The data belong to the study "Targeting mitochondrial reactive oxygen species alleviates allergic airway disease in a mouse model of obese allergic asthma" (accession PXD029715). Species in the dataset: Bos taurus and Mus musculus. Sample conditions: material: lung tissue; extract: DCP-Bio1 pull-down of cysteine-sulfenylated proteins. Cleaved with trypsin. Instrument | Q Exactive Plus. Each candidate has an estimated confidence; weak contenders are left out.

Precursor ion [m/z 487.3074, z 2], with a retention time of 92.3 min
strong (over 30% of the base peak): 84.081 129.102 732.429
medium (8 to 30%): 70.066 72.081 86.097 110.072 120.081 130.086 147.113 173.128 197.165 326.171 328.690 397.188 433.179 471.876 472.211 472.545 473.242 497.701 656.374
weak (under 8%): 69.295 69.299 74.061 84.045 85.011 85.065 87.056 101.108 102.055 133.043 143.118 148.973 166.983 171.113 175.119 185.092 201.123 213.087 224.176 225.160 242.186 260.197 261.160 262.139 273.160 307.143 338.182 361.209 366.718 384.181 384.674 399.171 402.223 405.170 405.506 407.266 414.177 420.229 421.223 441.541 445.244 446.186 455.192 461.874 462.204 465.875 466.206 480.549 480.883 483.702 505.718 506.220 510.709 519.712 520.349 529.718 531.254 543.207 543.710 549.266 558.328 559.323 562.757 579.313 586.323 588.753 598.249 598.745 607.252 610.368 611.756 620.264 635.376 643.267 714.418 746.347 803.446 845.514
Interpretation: KLPDLFIK
Certainty: high
Formula: C48H80N10O11
Calculated mass: 972.6008 Da
Precursor error: -0.6 ppm
Bond coverage: 7 of 7
Taxon: Mus musculus
Order taken from the database: none
Peak annotations: {"imm(P)": 70.066, "imm(K-NH3)": 84.081, "imm(L/I)": 86.097, "a1": 101.108, "imm(F)": 120.081, "y1-H2O": 129.102, "y1-NH3": 130.086, "y1": 147.113, "b2-H2O": 224.176, "b2-NH3": 225.160, "b2": 242.186, "y2": 260.197, "internal LPD": 326.171, "y6(2+)": 366.718, "y3": 407.266, "internal PDLF": 473.242, "y4": 520.349, "internal PDLFI": 586.323, "y5": 635.376, "b6": 714.418, "y6": 732.429, "y7": 845.514}